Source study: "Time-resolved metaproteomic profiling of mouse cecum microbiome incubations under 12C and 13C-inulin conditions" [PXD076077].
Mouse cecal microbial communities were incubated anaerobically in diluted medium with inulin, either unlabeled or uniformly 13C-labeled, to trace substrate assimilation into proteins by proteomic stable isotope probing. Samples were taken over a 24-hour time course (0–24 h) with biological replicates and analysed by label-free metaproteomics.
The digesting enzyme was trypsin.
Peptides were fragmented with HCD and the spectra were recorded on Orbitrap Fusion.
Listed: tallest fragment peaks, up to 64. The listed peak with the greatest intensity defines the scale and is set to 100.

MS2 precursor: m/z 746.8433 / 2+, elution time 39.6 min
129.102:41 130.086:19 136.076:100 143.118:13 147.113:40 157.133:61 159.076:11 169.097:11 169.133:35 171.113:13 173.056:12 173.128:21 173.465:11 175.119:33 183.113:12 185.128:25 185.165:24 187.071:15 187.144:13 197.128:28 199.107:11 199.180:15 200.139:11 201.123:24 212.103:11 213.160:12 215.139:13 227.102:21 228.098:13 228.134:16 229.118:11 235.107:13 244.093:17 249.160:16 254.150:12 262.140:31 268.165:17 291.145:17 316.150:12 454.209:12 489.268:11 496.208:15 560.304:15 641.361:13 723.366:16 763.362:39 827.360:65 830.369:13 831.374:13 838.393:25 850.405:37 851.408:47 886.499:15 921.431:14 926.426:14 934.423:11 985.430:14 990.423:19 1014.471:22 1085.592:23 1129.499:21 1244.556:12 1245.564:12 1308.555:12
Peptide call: ALGGGFYPAYSM(ox)DK
P(correct): 0.90
Other contenders: none in contention
Precursor error: +1.1 ppm | Intensity explained: 39% | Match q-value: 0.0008 | Precursor neutral mass: 1491.672 Da | Residues the ladder does not order: A1-L2, G3-F6, P8-Y10, S11-M12
Peak assignments: 147.113 is y1, 262.140 is y2, 496.208 is y4, 827.360 is y7, 990.423 is y8, 1308.555 is y12, 185.128 is b2, 129.102 is y1-H2O, 130.086 is y1-NH3, 763.362 is y7-CH4SO, 926.426 is y8-CH4SO, 1244.556 is y12-CH4SO, 157.133 is a2, 228.134 is LGG internal, 136.076 is imm. Y, 1245.564 is y12-CH4SO+i
Likely interfering peptide: GDADFM(ox)DYANIDK [z=2] - 173.056 is b2, 244.093 is b3, 489.268 is y4, 560.304 is y5, 723.366 is y6, 838.393 is y7, 985.430 is y8